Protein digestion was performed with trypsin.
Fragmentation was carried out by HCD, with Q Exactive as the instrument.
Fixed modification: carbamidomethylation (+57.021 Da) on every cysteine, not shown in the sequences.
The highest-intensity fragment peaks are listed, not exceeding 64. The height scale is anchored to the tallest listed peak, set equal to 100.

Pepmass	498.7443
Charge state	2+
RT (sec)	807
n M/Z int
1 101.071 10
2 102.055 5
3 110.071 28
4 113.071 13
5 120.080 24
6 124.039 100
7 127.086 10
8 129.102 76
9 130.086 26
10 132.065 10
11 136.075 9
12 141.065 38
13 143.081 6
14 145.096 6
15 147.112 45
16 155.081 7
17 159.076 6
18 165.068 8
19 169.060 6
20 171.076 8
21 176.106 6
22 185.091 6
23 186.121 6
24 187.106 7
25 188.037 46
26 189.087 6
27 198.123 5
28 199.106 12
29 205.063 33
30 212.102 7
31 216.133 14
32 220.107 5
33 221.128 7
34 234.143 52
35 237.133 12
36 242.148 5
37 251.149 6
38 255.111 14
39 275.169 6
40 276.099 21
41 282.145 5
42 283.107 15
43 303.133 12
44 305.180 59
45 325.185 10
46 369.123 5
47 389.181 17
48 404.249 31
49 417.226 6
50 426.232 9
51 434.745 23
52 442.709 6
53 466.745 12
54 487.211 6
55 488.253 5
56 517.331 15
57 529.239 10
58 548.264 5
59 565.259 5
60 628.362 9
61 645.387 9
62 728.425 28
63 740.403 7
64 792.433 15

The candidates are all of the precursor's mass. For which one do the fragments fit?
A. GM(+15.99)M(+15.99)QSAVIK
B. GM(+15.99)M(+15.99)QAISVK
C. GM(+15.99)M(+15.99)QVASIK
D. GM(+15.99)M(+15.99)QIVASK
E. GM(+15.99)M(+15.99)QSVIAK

The peptide is GM(+15.99)M(+15.99)QIVASK (D). b and y ions matched to peaks: 5 for A, 5 for B, 5 for C, 7 for D and 5 for E.

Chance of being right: 99%
Matched peaks: 129.102 y1-H2O; 305.180 y3; 234.143 y2; 147.112 y1; 141.065 b2-CH4SO; 205.063 b2; 404.249 y4; 728.425 y7-CH4SO; 130.086 y1-NH3; 389.181 int. M(+15.99)QI; 517.331 y5; 216.133 y2-H2O; 466.745 parent-CH4SO²⁺; 529.239 b5-CH4SO; 101.071 imm(Q); 628.362 y6-NH3; 645.387 y6; 488.253 int. M(+15.99)QIV